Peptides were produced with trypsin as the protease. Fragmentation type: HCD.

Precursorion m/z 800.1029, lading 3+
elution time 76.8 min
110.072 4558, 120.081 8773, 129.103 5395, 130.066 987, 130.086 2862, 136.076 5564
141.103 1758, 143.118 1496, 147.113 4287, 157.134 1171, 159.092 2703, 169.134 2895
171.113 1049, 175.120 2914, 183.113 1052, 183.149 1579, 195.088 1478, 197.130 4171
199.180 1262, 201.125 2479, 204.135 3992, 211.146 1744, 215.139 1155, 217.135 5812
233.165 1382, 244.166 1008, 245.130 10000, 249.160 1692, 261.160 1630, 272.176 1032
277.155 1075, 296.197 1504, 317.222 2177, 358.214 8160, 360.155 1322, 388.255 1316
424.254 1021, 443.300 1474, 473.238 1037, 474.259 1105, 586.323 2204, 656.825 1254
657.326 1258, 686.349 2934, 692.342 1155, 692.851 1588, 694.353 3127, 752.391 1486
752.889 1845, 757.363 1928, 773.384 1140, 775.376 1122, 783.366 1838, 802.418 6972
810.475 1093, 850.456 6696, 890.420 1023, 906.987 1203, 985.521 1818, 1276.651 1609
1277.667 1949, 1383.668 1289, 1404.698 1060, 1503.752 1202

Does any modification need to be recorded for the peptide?
No, nothing to report.

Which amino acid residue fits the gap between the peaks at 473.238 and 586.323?
The gap amounts to 113.085; the matching residue is leucine or isoleucine (L/I) at residue mass 113.084.

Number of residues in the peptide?
22 amino acid residues.

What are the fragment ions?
{"147.113": "y1 +K", "204.135": "y2 +G", "317.222": "y3 +I", "388.255": "y4 +A", "985.521": "y9", "1276.651": "y12 +GSF", "1404.698": "y13 +Q", "1503.752": "y14 +V", "752.391": "y14^2+", "850.456": "y16^2+ +PV", "906.987": "y17^2+ +L", "473.238": "b4", "586.323": "b5 +L", "129.103": "y1-18", "130.086": "y1-17", "694.353": "y13-17^2+", "201.125": "a2", "296.197": "internal PVV", "358.214": "internal PFL", "360.155": "internal DPF", "424.254": "internal PVVQ", "110.072": "immonium H", "120.081": "immonium F", "752.889": "y14^2+ 13C"}

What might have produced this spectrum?
* LDPFLLPVVQGSFHNFQAAIGK, 0.99

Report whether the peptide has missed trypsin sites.
None.

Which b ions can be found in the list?
b4 and b5.

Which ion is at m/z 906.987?
mz=906.987; ion=y17^2+; description=the last 17 residues (LPVVQGSFHNFQAAIGK), charge 2+

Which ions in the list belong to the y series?
y1, y2, y3, y4, y9, y12, y13, y14, y16 and y17.